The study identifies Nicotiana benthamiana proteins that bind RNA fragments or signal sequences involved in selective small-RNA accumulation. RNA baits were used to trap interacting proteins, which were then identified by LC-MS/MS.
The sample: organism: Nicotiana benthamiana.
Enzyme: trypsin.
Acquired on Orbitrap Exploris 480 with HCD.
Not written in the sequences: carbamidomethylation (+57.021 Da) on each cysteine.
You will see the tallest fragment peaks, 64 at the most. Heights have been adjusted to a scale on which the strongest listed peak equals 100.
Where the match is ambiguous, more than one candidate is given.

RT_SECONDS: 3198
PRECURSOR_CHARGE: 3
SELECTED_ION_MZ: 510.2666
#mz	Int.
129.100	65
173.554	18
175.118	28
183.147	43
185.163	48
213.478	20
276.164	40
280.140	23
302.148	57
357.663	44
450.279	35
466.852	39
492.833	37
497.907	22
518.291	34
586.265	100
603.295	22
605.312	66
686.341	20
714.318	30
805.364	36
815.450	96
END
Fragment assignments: 175.118 [y1 +R] | 276.164 [y2 +T] | 518.291 [y4 +LE] | 605.312 [y5 +S] | 815.450 [y7 +PL] | 586.265 [b4] | 714.318 [b5 +Q] | 357.663 [b5++]
Match: REYHQPLSLETR (strong, 90%)
Formula: C66H105N21O21
Monoisotopic mass: 1527.7794 Da
Precursor error: -0.9 ppm
Share of listed intensity explained: 47%
Bonds covered: 6 of 11
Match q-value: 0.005
Measured neutral mass: 1527.778 Da
Residues the ladder does not order: R1-H4, P6-L7, L9-E10